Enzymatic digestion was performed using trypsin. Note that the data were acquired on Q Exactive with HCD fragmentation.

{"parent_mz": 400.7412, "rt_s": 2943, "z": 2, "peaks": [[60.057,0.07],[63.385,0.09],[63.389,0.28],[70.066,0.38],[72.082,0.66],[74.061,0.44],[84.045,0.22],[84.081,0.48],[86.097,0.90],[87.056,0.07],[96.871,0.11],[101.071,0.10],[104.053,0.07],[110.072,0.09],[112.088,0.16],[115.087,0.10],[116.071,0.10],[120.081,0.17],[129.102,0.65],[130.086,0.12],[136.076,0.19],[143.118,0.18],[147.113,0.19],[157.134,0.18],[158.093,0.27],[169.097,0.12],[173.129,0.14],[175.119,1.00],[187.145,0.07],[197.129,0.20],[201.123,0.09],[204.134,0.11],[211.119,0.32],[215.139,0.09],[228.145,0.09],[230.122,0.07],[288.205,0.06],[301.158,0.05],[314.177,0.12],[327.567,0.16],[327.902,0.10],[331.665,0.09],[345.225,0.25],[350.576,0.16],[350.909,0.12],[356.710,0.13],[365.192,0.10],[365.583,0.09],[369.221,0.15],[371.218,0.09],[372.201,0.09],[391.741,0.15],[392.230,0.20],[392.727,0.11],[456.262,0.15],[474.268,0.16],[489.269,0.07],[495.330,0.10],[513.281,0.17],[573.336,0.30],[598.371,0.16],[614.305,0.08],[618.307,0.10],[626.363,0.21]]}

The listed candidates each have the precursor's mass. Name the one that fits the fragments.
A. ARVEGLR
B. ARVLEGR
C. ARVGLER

A - ARVEGLR. The matched b and y ions number 9 for A, 5 for B and 5 for C.

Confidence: almost certain
Assignments: imm V at 72.082 | imm E-H2O at 84.045 | imm L/I at 86.097 | imm R-NH3 at 112.088 | y1-NH3 at 158.093 | y1 at 175.119 | b2-NH3 at 211.119 | b2 at 228.145 | y2 at 288.205 | y3 at 345.225 | y6-NH3²⁺ at 356.710 | prec-H2O²⁺ at 391.741 | prec-NH3²⁺ at 392.230 | b4 at 456.262 | y4 at 474.268 | b5 at 513.281 | y5 at 573.336 | a6 at 598.371 | b6 at 626.363